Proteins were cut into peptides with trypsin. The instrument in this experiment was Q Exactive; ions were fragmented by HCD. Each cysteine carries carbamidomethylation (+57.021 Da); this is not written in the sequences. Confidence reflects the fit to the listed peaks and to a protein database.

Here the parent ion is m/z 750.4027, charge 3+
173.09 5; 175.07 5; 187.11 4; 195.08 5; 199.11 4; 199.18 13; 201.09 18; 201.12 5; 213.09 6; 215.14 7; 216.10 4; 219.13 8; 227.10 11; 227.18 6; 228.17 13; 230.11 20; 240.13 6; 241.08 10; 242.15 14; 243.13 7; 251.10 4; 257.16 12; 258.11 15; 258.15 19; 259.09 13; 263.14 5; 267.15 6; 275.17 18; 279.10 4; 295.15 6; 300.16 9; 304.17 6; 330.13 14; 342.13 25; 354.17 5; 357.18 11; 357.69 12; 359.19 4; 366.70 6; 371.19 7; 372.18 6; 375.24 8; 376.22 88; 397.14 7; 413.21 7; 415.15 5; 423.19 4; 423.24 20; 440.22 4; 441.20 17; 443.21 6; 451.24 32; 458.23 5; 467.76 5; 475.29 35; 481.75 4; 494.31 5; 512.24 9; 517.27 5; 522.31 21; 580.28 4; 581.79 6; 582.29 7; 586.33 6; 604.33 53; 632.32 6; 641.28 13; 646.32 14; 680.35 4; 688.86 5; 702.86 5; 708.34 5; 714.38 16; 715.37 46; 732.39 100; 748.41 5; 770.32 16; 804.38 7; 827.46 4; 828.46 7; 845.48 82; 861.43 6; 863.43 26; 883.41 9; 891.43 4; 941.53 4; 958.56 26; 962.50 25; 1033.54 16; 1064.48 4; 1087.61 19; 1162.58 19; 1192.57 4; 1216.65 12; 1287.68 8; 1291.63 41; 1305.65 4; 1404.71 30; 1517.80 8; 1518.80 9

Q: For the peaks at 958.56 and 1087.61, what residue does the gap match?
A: The gap comes to 129.05. The residue that fits is glutamate (E), residue mass 129.04.

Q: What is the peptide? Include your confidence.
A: VKFFPEDVAEELIQEVTQK
Match probability: 99%

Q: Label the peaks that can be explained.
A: 173.09 is int(AE-28), 199.11 is int(PE-28), 199.18 is int(LI-28), 201.09 is int(AE), 201.12 is int(VT), 215.14 is int(EL-28), 227.10 is int(PE), 227.18 is int(LI), 228.17 is b(2), 230.11 is int(TQ), 241.08 is int(EE-18), 242.15 is int(IQ), 243.13 is int(EL), 257.16 is y(2)-18, 258.11 is int(QE), 258.15 is y(2)-17, 259.09 is int(EE), 267.15 is int(FF-28), 275.17 is y(2), 295.15 is int(FF), 300.16 is int(VAE), 330.13 is int(AEE), 342.13 is int(PED), 354.17 is int(EEL-18), 357.18 is int(QEV), 357.69 is y(6)-18^2, 359.19 is y(3)-17, 366.70 is y(6)^2, 371.19 is int(IQE), 372.18 is int(EEL), 375.24 is b(3), 376.22 is y(3), 423.24 is y(7)^2, 441.20 is int(PEDV), 443.21 is int(AEEL), 458.23 is int(QEVT), 475.29 is y(4), 481.75 is b(8)^2, 494.31 is a(4), 512.24 is int(PEDVA), 517.27 is b(9)^2, 522.31 is b(4), 581.79 is b(10)^2, 582.29 is b(10)^2 isotope, 604.33 is y(5), 641.28 is int(PEDVAE), 646.32 is b(11)^2, 702.86 is b(12)^2, 714.38 is y(6)-18, 715.37 is y(6)-17, 732.39 is y(6), 748.41 is b(6), 827.46 is y(7)-18, 828.46 is y(7)-17, 845.48 is y(7), 863.43 is b(7), 941.53 is y(8)-17, 958.56 is y(8), 962.50 is b(8), 1033.54 is b(9), 1087.61 is y(9), 1162.58 is b(10), 1216.65 is y(10), 1287.68 is y(11), 1291.63 is b(11), 1404.71 is b(12), 1517.80 is b(13), 1518.80 is b(13) isotope

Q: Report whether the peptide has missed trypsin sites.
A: After K2; 1 in total.

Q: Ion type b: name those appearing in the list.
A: b2, b3, b4, b6, b7, b8, b9, b10, b11, b12 and b13.

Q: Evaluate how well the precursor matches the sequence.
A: We calculate m/z 750.3948, so the error is +10.5 ppm.